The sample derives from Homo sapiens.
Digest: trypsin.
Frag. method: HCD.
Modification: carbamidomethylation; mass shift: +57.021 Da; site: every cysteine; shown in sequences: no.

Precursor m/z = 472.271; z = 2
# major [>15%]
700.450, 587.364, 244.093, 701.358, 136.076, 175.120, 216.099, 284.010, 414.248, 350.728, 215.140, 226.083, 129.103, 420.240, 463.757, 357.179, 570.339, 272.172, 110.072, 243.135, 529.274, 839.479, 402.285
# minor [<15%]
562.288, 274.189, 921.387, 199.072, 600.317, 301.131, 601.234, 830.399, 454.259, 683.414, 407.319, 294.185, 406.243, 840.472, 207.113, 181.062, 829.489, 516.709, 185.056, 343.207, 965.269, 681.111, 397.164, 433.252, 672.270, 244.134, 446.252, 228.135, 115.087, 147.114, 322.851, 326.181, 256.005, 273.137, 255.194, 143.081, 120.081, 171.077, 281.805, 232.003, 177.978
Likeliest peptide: NELNAKVR
Confidence: 99%
Modified residues: none | Backbone bonds with an ion: 6 of 7 | Species: Homo sapiens | Measured neutral mass: 942.527 Da | Residues whose order the peaks leave open: N4-A5
Peak assignments:
175.12 y1
274.19 y2
402.29 y3
587.36 y5
294.19 y5++
700.45 y6
350.73 y6++
829.49 y7
244.09 b2
357.18 b3
570.34 y5-NH3
406.24 y7-H2O++
226.08 b2-H2O
216.10 a2
463.76 parent-NH3++
215.14 EL-CO internal
228.14 LN internal
243.14 EL internal